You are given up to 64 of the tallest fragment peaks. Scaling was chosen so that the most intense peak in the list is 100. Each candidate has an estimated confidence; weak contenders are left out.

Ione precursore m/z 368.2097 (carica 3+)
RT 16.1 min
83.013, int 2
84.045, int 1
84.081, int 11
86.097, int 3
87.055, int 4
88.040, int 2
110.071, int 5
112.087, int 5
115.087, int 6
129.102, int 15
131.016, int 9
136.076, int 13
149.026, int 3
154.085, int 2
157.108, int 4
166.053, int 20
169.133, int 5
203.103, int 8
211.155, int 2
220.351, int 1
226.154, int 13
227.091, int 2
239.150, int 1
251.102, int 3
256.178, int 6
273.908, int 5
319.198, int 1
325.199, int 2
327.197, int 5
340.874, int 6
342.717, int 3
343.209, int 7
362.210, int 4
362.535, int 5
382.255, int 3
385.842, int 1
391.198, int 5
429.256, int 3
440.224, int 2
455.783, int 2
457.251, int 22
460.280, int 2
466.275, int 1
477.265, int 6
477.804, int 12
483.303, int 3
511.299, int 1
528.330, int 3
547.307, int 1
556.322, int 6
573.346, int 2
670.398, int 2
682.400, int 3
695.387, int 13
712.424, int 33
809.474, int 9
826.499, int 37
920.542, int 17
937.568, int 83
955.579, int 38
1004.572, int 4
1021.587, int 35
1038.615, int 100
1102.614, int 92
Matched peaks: y1 +M[Oxidation] = 166.053; y3 +PK = 391.198; y4 +R = 547.307; b2 +RV = 256.178; b3 +S = 343.209; b4 +N = 457.251; b5 +V = 556.322; b6 +R = 712.424; b7 +P = 809.474; b8 +K = 937.568; y4-CH4SO = 483.303; b2-NH3 = 239.150; b3-H2O = 325.199; b4-NH3 = 440.224; b6-NH3 = 695.387; b8-NH3 = 920.542; b8-H2O^2 = 460.280; a4 = 429.256; a5 = 528.330; precursor-H2O^3 = 362.210; precursor-NH3^3 = 362.535; precursor = 1102.614; RPK internal = 382.255; imm(K-NH3) = 84.081; imm(N) = 87.055; imm(R-NH3) = 112.087
Peptide matches:
1) RVSNVRPKM[Oxidation] - 99%
Mods: oxidation on M9; Precursor mass error: -0.4 ppm; Share of listed intensity explained: 50%; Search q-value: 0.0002; Protein: USP6 N-terminal-like protein (USP6NL, Q92738); Protein positions: 526-534; Order not fixed by the main ion series: R1-V2

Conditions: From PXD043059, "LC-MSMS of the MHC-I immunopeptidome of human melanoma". Sample organism: Homo sapiens. Sample details: extract: MHC class I immunoprecipitated peptides. No protease was added before measurement. Instrument | orbitrap.